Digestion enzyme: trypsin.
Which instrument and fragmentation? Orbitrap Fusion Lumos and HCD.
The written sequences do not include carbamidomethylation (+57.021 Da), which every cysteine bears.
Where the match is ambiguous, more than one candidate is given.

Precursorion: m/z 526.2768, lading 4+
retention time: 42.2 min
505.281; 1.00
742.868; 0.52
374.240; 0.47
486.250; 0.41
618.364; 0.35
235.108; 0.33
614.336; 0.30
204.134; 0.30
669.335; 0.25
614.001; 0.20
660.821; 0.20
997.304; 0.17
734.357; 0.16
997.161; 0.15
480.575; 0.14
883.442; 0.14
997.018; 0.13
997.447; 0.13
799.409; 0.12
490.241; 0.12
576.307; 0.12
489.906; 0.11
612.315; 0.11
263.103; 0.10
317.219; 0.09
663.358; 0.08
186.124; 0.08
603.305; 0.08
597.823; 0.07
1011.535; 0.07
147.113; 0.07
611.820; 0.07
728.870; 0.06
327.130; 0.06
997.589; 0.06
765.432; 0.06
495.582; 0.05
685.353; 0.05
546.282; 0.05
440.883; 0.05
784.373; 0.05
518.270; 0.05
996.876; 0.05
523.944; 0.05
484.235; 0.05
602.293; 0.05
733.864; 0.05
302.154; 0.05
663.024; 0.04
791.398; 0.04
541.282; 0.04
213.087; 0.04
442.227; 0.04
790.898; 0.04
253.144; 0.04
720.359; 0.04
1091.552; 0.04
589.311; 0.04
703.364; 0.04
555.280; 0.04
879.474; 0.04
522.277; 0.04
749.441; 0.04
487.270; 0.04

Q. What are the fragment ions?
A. 505.281 -> y5, 742.868 -> b12++, 374.240 -> y4, 618.364 -> y6, 235.108 -> a2, 614.336 -> y16+++ M+1, 204.134 -> y2, 614.001 -> y16+++, 660.821 -> b11-NH3++, 734.357 -> b12-NH3++, 883.442 -> b7, 799.409 -> b13++, 576.307 -> y15+++, 612.315 -> b10++, 263.103 -> b2, 317.219 -> y3, 663.358 -> y17+++ M+1, 186.124 -> y2-H2O, 603.305 -> b10-H2O++, 1011.535 -> b8, 147.113 -> y1, 327.130 -> int PDN, 765.432 -> y7, 495.582 -> b12+++, 546.282 -> y10++, 784.373 -> b6, 733.864 -> b12-H2O++, 302.154 -> int LMG, 663.024 -> y17+++, 791.398 -> b13-NH3++ M+1, 213.087 -> int PD, 442.227 -> b7++, 790.898 -> b13-NH3++, 253.144 -> y5++, 1091.552 -> y10, 879.474 -> y8, 522.277 -> int IHRD

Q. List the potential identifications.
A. {"N(+0.98)FIHRDVKPDNFLMGLGK": 0.95}

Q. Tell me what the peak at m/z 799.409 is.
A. That's b13++ at m/z 799.409, in other words the first 13 residues (NFIHRDVKPDNFL), charge 2+.